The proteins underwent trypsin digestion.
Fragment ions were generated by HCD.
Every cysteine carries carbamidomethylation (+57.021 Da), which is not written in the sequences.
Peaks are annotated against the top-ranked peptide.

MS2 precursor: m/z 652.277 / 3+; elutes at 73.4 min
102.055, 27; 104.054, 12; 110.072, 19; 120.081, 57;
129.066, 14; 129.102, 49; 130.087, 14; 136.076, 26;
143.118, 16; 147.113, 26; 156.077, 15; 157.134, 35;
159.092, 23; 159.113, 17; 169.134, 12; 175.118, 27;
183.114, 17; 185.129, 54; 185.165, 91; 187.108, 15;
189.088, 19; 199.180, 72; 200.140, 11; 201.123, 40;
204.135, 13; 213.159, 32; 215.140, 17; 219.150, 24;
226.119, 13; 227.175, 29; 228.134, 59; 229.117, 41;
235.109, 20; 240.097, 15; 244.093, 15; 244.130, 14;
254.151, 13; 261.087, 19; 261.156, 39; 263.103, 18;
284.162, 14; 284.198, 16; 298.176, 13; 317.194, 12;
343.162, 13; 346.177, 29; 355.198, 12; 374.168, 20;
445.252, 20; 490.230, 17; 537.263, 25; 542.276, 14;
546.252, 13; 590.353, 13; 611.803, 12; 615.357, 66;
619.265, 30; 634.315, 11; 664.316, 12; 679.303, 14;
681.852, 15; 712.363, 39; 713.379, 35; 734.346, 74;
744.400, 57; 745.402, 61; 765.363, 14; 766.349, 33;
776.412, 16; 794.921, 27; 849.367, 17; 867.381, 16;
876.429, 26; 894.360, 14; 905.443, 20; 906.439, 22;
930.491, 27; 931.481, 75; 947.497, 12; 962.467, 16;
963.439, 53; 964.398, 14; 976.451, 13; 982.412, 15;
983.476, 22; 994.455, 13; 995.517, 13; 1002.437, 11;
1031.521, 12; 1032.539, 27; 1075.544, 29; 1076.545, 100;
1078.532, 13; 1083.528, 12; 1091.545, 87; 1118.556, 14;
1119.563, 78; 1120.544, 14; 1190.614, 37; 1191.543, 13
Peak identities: [(120.081, "imm F"), (129.102, "y1-H2O"), (261.156, "y2"), (766.349, "y6"), (619.265, "y5"), (102.055, "a1"), (147.113, "y1"), (849.367, "y14++"), (490.230, "y4"), (867.381, "y7"), (982.412, "y8"), (240.097, "b2-H2O"), (964.398, "y8-H2O"), (244.130, "y2-NH3"), (130.087, "y1-NH3")]
Top candidate: EQNEETELDTFEDNNK (0.90)
Modifications: none
Molecular formula: C79H119N21O37
Share of listed intensity explained: 14%
Residues the ladder does not order: E1-Q2, N3-L8, D13-N14
Probable co-eluting peptide: IASTWEGIQAAR/2 at m/z 651.85, with y1 175.118, b2 185.129, y3 317.194, y4 445.252, y6 615.357, y7 744.400, y9 1031.521, y10 1118.556